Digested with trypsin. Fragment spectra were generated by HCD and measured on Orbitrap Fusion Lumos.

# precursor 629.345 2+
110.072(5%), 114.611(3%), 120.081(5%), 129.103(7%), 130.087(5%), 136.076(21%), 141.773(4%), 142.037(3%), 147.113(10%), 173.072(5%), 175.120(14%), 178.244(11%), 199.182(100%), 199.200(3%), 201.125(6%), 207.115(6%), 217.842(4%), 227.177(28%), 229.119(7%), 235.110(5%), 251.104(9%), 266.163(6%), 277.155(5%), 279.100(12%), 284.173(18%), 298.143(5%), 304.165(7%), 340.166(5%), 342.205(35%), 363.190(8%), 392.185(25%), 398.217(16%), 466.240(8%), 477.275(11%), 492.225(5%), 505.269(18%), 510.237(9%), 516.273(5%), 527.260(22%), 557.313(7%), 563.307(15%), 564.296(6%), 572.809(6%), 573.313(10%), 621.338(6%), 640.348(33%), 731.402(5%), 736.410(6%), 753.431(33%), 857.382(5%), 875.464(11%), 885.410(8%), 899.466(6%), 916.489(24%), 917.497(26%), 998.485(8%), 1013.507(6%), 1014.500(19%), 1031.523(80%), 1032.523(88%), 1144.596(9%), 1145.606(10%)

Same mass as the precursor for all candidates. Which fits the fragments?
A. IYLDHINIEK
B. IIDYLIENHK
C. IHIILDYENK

The answer is B. b and y ions with a match: 6 for A, 13 for B and 3 for C.

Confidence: 99%
Labelled peaks: 147.113: y1; 284.173: y2; 398.217: y3; 527.260: y4; 640.348: y5; 753.431: y6; 916.489: y7; 1031.523: y8; 1144.596: y9; 572.809: y9 2+; 227.177: b2; 342.205: b3; 505.269: b4; 129.103: y1-H2O; 130.087: y1-NH3; 266.163: y2-H2O; 510.237: y4-NH3; 736.410: y6-NH3; 899.466: y7-NH3; 1013.507: y8-H2O; 1014.500: y8-NH3; 564.296: y9-NH3 2+; 199.182: a2; 477.275: a4; 201.125: internal ID-CO; 229.119: internal ID; 251.104: internal DY-CO; 277.155: internal YL; 279.100: internal DY; 392.185: internal IDY; 110.072: imm H; 136.076: imm Y; 917.497: y7 13C; 1032.523: y8 13C; 1145.606: y9 13C